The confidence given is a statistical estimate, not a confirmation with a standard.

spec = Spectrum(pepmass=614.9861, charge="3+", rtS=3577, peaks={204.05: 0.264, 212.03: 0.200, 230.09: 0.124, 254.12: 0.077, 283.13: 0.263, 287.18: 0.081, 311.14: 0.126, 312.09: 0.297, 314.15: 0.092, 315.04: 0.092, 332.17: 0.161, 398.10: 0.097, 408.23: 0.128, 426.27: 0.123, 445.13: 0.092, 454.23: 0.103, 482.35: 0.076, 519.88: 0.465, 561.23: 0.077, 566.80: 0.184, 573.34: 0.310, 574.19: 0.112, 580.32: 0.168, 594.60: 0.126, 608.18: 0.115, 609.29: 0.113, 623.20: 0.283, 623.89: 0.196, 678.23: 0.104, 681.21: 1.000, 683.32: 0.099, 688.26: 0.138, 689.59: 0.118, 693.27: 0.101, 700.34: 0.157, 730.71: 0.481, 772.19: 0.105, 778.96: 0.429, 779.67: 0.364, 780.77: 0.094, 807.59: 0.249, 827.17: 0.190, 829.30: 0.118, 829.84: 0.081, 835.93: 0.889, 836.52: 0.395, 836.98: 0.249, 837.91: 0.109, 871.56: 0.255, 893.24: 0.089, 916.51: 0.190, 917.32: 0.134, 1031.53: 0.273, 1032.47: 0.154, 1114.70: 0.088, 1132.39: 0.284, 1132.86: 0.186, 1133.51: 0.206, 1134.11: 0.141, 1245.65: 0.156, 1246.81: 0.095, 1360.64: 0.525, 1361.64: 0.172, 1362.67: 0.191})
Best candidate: TAGGPVDLTDDLDKLQGK
Estimated probability: 0.99
Lower-ranked matches: none close
Mods: none
Theoretical neutral mass: 1841.9371 Da
Share of listed intensity explained: 62%
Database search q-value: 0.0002
Specificity: one end was not made by the enzyme
Fragment annotation: 681.21 = y12++, 835.93 = y16++, 1360.64 = y12, 730.71 = y13++, 519.88 = y14+++, 778.96 = y14++, 573.34 = y5, 623.20 = y11++, 1031.53 = y9, 204.05 = y2, 871.56 = y17++, 807.59 = y15++, 212.03 = b3-H2O, 916.51 = y8, 566.80 = y10++, 1361.64 = y12 13C, 580.32 = b7-H2O, 332.17 = y3, 700.34 = b14++, 1245.65 = y11, 1032.47 = y9 13C, 688.26 = y6, 917.32 = y8 13C, 230.09 = b3, 574.19 = y5 13C, 454.23 = y12+++, 693.27 = b8-H2O, 683.32 = a8, 1246.81 = y11 13C, 445.13 = y4, 314.15 = y3-H2O, 287.18 = b4 or y5++

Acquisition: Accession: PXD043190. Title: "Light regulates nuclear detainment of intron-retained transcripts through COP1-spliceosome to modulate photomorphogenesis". Sample origin: Arabidopsis thaliana. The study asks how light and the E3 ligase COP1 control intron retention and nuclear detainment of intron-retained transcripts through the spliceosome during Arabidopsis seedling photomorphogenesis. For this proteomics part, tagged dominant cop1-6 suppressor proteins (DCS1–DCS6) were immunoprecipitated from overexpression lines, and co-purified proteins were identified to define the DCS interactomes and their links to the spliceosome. Experimental condition: genotype: DCS6 overexpression (YFP tag); treatment: immunoprecipitation bait DCS6 (YFP tag). The protease here was trypsin. Which instrument and fragmentation? Orbitrap Fusion and HCD. Fragment m/z values are accurate only to about 0.5.